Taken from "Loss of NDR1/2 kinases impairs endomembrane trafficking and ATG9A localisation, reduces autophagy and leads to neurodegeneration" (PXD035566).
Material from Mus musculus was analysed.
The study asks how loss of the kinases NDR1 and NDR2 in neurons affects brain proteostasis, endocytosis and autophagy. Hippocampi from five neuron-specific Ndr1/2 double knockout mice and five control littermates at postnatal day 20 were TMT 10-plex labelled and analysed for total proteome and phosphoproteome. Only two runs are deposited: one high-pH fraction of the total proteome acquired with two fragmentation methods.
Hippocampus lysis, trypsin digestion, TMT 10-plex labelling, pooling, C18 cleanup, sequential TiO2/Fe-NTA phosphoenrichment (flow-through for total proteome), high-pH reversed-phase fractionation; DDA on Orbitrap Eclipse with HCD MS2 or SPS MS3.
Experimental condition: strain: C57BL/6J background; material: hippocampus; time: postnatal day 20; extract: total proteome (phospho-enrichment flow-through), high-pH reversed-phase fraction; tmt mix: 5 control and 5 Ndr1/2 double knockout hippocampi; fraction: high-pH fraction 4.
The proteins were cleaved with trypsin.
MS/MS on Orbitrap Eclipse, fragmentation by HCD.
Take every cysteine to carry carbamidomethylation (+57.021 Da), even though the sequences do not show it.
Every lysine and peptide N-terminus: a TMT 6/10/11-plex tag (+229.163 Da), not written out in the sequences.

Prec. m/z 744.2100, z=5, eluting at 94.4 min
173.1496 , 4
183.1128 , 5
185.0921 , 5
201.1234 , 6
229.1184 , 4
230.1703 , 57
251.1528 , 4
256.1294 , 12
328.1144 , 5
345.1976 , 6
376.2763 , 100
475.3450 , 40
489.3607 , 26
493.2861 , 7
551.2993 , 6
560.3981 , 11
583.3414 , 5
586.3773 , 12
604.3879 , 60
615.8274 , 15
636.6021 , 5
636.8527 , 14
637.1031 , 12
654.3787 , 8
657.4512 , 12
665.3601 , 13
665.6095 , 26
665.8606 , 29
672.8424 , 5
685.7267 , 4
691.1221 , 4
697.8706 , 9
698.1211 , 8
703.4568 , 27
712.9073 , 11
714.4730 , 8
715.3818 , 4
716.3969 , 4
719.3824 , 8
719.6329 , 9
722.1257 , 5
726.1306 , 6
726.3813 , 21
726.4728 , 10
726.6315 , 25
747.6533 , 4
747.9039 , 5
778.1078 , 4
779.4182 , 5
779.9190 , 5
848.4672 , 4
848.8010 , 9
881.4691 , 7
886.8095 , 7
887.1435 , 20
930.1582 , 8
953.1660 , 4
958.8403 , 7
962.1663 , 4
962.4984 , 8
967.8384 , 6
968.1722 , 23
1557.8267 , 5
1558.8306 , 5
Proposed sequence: DRVALSNMNVIDRKPYPDDENLVEVK
ID confidence: 0.99
Modifications: only the fixed ones | Calculated monoisotopic mass: 3716.0176 Da | Precursor error: -1.1 ppm | Matched intensity: 54% | Bonds covered: 13 of 25 | Protein: Puromycin-sensitive aminopeptidase (Npepps, Q11011) | Position in protein: 210-235 | Taxon: Mus musculus
Assigned peaks:
376.2763 → y1
604.3879 → y3
230.1703 → tag ion
475.3450 → y2
703.4568 → y4
887.1435 → b19^3+i
615.8274 → b9^2
665.3601 → b10^2
586.3773 → y3-H2O
848.8010 → b18^3+i
654.3787 → b4-NH3
493.2861 → b7^2
886.8095 → b19^3
345.1976 → b1
967.8384 → b21^3
201.1234 → internal-LS
183.1128 → internal-LS-H2O
328.1144 → internal-PDD
779.9190 → b12^2+i
583.3414 → b3-NH3
779.4182 → b12^2
1558.8306 → b12+i
1557.8267 → b12
848.4672 → b18^3
251.1528 → b2^2
229.1184 → internal-ID